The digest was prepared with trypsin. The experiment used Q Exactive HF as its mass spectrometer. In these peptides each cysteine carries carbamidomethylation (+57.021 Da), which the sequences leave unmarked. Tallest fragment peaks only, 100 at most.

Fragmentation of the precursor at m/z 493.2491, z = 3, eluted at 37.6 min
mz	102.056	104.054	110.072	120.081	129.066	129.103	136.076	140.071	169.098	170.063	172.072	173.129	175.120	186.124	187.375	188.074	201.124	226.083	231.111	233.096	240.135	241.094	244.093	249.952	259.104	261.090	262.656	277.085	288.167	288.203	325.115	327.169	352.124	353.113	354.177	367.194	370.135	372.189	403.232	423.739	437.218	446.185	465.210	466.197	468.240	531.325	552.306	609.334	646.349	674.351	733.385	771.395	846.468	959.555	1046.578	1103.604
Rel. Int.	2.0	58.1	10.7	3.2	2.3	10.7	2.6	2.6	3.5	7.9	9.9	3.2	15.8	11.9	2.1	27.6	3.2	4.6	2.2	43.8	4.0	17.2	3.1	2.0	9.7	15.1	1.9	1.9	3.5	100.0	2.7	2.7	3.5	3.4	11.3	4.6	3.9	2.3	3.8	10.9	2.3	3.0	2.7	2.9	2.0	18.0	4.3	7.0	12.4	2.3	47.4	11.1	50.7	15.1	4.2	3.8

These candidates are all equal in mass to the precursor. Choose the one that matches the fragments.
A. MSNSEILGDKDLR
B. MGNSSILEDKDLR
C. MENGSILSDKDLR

Option C.

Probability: 99%
Matched peaks: 102.056 is imm(E), 104.054 is imm(M), 172.072 is internal NG, 173.129 is internal SI-CO, 175.120 is y1, 201.124 is internal SI, 226.083 is internal EN-H2O, 233.096 is a2, 241.094 is internal NGS-H2O, 244.093 is internal EN, 259.104 is internal NGS, 261.090 is b2, 288.203 is y2, 367.194 is y6++, 372.189 is internal NGSI, 403.232 is y3, 423.739 is y7++, 531.325 is y4, 552.306 is y10++, 609.334 is y11++, 646.349 is y5, 733.385 is y6, 846.468 is y7, 959.555 is y8, 1046.578 is y9, 1103.604 is y10